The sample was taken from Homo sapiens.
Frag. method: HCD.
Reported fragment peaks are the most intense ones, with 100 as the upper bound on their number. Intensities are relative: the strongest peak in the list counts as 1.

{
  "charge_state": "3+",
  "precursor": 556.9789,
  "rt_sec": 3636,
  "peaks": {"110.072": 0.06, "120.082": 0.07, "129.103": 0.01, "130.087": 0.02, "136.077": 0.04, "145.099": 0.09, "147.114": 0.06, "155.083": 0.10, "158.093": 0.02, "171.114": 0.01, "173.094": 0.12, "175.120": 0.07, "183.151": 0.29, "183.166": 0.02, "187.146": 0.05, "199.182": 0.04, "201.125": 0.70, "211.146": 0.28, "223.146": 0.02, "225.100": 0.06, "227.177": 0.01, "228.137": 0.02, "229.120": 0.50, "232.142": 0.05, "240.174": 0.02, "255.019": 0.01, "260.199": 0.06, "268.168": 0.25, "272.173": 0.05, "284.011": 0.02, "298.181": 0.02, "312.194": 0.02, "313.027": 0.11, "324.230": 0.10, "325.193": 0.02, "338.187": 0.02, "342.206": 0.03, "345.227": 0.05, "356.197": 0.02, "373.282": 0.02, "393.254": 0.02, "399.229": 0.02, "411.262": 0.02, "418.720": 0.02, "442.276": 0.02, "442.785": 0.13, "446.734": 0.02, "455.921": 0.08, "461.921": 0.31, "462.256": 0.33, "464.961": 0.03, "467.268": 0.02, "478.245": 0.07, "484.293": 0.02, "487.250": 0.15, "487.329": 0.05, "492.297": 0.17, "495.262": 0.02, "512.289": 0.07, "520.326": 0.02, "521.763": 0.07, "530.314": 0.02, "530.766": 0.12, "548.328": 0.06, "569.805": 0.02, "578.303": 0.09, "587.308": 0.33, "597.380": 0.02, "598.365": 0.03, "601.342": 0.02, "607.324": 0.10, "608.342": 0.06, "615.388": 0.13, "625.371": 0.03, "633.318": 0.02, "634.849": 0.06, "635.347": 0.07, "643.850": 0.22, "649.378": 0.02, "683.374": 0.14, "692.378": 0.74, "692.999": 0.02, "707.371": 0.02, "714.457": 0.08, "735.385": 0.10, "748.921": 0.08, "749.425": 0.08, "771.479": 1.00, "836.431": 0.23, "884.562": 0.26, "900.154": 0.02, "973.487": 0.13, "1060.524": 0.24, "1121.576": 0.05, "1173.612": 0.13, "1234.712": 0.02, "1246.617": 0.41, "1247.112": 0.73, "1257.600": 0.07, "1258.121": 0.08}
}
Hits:
#1 ATLPLLSHTQDFLGR	0.99
Modifications: none
Elemental formula: C75H121N21O22
Calculated mass: 1667.8995 Da
Mass error: +9.2 ppm
Bond coverage: 13 of 14
From protein: Killer cell lectin-like receptor subfamily G member 2 (KLRG2, A4D1S0)
Measured neutral mass: 1667.915 Da
Order taken from the database: A1-T2
Labelled peaks: imm(H) (110.072) | imm(F) (120.082) | a2 (145.099) | b2-H2O (155.083) | y1-NH3 (158.093) | b2 (173.094) | y1 (175.120) | y2 (232.142) | b3-H2O (268.168) | int TLP (312.194) | int LPL (324.230) | int LSH (338.187) | y3 (345.227) | int PLLS (411.262) | y7^2 (418.720) | y12^3 (461.921) | y12^3 M+1 (462.256) | y8-H2O^2 (478.245) | y8^2 (487.250) | y4 (492.297) | y9-H2O^2 (521.763) | y9^2 (530.766) | y10-H2O^2 (578.303) | y10^2 (587.308) | y5 (607.324) | y11-H2O^2 (634.849) | y11-H2O^2 M+1 (635.347) | y11^2 (643.850) | y12-H2O^2 (683.374) | y12^2 (692.378) | y6 (735.385) | y13^2 (748.921) | y13^2 M+1 (749.425) | y7 (836.431) | y8 (973.487) | y9 (1060.524) | y10 (1173.612)